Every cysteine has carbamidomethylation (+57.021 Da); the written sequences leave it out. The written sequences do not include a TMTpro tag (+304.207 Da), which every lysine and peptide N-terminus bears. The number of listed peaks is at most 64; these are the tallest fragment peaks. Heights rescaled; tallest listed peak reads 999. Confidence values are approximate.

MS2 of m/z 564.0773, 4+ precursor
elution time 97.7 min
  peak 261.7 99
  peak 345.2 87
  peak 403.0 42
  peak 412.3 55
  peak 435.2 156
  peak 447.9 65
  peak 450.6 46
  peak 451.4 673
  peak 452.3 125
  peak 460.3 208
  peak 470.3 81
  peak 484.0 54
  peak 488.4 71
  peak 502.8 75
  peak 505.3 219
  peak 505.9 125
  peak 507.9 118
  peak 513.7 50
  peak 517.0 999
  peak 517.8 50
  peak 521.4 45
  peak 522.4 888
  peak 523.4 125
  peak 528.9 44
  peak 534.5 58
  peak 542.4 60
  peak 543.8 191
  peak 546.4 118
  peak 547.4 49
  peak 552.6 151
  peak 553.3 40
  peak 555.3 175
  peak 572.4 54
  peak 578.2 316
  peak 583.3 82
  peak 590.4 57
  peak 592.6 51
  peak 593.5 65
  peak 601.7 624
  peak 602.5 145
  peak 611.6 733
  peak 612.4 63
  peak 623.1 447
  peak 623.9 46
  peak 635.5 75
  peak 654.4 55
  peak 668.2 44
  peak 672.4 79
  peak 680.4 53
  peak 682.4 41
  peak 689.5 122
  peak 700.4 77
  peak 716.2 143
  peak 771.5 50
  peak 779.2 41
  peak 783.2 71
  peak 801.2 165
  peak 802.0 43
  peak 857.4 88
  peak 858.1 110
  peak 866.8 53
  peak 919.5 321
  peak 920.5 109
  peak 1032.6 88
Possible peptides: {"LDGVDN[Deamidated]LVLDASTIAK": "95%"}
Modifications: deamidation on N6
Formula: C87[13C]14H171N19[15N]4O33
Share of listed intensity explained: 58%
Source protein: Phosphate-binding protein (pstS, A0A5P2ATI4)
Neutral mass: 2252.280 Da
Residues whose order the peaks leave open: L1-G3, D5-N6, V8-L9, S12-T13
Annotation: 451.4 y(1) | 522.4 y(2) | 261.7 y(2)(2+) | 635.5 y(3) | 611.6 y(9)(2+) | 668.2 y(10)(2+) | 783.2 y(12)(2+) | 590.4 b(3) | 689.5 b(4) | 919.5 b(6) | 460.3 b(6)(2+) | 1032.6 b(7) | 517.0 b(7)(2+) | 623.1 b(9)(2+) | 680.4 b(10)(2+) | 716.2 b(11)(2+) | 572.4 b(3)-H2O | 801.2 b(13)-H2O(2+) | 857.4 b(14)-H2O(2+) | 452.3 y(1) iso1 | 523.4 y(2) iso1 | 920.5 b(6) iso1

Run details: The sample comes from Streptomyces venezuelae. Recorded for this sample: strain: NRRL B-65442; material: mycelium from agar colonies; time: 5 days; mixed channels: wild type and mtrA deletion, each on MYM agar and R2YE agar; genome: NZ_CP018074.1. Protease for the digest: trypsin. Fragmentation: CID; instrument: Orbitrap Eclipse. Fragment masses are of low resolution, good to about 0.5 m/z.